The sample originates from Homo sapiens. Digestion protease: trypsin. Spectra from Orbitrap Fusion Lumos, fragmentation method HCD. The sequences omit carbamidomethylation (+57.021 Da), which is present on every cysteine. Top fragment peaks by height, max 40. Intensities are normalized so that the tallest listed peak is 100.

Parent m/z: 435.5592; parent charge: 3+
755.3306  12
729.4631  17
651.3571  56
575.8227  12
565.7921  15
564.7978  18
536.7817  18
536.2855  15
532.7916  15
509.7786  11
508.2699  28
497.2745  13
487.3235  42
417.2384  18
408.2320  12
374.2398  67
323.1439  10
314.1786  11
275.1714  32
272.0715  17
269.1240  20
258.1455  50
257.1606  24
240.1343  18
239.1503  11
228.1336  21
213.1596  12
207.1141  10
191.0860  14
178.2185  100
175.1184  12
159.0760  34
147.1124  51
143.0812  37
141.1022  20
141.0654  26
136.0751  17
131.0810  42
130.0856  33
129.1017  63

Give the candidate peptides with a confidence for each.
#1 GTQCEK(+114.04)IVQK | 99%

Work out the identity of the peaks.
129.1017 [y(1)-H2O]; 130.0856 [y(1)-NH3]; 131.0810 [a(2)]; 141.0654 [b(2)-H2O]; 147.1124 [y(1)]; 159.0760 [b(2)]; 213.1596 [IV internal]; 228.1336 [VQ internal]; 257.1606 [y(2)-H2O]; 258.1455 [y(2)-NH3]; 269.1240 [b(3)-H2O]; 275.1714 [y(2)]; 374.2398 [y(3)]; 487.3235 [y(4)]; 564.7978 [y(8)-H2O²⁺]; 729.4631 [y(5)]

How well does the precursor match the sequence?
Error in ppm: +0.3 (calculated m/z 435.5591).

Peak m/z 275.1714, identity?
The ion y(2) gives the peak at m/z 275.1714; it corresponds to the last 2 residues (QK), charge 1+.

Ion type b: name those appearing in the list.
b2.

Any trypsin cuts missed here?
No missed sites.